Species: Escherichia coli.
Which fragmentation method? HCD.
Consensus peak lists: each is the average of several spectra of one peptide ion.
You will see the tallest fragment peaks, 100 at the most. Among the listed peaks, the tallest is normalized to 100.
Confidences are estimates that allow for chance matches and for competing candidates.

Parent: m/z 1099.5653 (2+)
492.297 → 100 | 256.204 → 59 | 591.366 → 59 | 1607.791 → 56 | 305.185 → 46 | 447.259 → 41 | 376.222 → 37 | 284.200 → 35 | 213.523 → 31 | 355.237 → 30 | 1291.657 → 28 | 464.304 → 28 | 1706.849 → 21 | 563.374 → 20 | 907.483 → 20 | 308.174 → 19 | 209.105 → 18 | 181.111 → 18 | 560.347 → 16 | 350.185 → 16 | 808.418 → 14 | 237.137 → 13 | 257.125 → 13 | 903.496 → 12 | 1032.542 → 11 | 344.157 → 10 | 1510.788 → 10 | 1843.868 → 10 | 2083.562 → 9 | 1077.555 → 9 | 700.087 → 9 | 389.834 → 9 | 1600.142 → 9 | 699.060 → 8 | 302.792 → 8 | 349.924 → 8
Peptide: [Carbamidomethyl]-LIAHVGC[Carbamidomethyl]VSTAESQQLAASAK
Certainty: almost certain
Formula: C92H156N28O32S | Monoisotopic mass: 2197.1161 Da | Matched intensity: 85% | Protein: N-acetylneuraminate lyase (nanA, P0A6L4) | Protein's organism: Escherichia coli | Order taken from the database: L1-I2, G6-C7, S9-A11, S13-Q15, S19-K21
Fragment matches:
305.185	y3
376.222	y4
447.259	y5
560.347	y6
903.496	y9
1032.542	y10
1291.657	y13
1607.791	y16
1706.849	y17
284.200	b2
355.237	b3
492.297	b4
591.366	b5
808.418	b7
907.483	b8
1077.555	b10-H2O
256.204	a2
464.304	a4
563.374	a5
181.111	internal AH-CO
209.105	internal AH
237.137	internal HV
257.125	internal QQ
308.174	internal AHV
344.157	internal SQQ